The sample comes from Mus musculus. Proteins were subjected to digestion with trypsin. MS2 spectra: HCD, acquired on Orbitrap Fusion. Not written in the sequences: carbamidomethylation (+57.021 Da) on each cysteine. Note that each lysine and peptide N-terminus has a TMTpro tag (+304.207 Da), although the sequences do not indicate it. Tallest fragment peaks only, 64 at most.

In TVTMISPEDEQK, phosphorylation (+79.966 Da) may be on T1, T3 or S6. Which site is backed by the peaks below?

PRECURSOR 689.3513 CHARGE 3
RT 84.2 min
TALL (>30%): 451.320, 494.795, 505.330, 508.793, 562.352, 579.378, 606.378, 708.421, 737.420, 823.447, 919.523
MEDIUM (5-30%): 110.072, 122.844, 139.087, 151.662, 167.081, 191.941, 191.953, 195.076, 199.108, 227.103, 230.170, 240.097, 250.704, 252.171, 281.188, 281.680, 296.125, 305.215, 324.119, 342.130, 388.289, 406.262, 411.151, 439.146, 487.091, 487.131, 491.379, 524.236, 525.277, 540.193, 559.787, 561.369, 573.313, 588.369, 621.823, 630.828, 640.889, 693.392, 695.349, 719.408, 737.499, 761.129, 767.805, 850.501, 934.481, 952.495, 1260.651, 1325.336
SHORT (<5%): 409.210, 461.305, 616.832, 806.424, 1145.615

Supporting ion data: b3 at 606.378, b4 at 737.420 and b5 at 850.501. Fit: S6, not T3. b2 at 505.330, b3 at 606.378 and b4 at 737.420 can be matched with the modification on S6, but not with it on T1. Answer: S6 (TVTMIS(ph)PEDEQK).

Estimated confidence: very high, 99%
Assignments: b4 = 737.420 | y1 = 451.320 | b3 = 606.378 | y4 = 823.447 | y2 = 579.378 | b6-H3PO4 = 919.523 | y3 = 708.421 | b2 = 505.330 | y2-NH3 = 562.352 | b1 = 406.262 | b3-H2O = 588.369 | y5 = 952.495 | b4-H2O = 719.408 | tag ion = 305.215 | int. PED = 342.130 | b5 = 850.501 | y6²⁺ = 525.277 | int. PE = 227.103 | y5-H2O = 934.481 | int. PE-CO = 199.108 | y7-H3PO4²⁺ = 559.787 | int. PED-H2O = 324.119 | y2-H2O = 561.369 | y2-NH3²⁺ = 281.680 | b9-H3PO4 = 1260.651 | y4-NH3 = 806.424 | b8-H3PO4 = 1145.615